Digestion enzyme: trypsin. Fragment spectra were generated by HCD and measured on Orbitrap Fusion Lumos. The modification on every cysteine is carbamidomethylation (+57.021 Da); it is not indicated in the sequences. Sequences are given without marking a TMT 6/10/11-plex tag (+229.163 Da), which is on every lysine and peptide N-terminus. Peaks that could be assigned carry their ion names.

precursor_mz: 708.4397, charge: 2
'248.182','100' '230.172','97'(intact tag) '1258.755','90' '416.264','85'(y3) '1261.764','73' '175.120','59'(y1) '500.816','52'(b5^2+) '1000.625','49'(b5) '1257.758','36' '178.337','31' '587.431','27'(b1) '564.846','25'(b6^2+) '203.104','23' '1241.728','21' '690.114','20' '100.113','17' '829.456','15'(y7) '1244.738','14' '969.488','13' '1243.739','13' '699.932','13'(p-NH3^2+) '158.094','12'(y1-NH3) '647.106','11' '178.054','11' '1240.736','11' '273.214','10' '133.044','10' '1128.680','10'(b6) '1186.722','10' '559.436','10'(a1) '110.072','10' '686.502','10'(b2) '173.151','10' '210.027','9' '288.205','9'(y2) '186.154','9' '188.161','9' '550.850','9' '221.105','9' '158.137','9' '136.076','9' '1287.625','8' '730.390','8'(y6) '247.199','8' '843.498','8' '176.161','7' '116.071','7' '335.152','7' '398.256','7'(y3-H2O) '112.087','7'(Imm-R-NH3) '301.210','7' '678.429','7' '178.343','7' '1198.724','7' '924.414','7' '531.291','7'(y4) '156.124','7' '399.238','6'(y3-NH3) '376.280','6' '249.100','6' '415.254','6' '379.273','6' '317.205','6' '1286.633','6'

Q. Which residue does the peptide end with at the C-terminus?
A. That is arginine (R).

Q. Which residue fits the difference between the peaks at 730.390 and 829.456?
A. The step is 99.066; valine (V) has residue mass 99.068 and matches it.

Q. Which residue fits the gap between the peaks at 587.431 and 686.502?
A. The peaks are 99.071 apart, matching valine (V) with residue mass 99.068.

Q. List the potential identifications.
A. KVAQDQLR - 0.99

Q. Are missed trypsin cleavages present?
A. 1, after K1.

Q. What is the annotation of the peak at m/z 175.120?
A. At m/z 175.120: y1, corresponding to the last residue (R), charge 1+.

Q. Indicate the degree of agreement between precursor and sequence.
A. That is an error of -0.9 ppm, since the calculated m/z is 708.4404.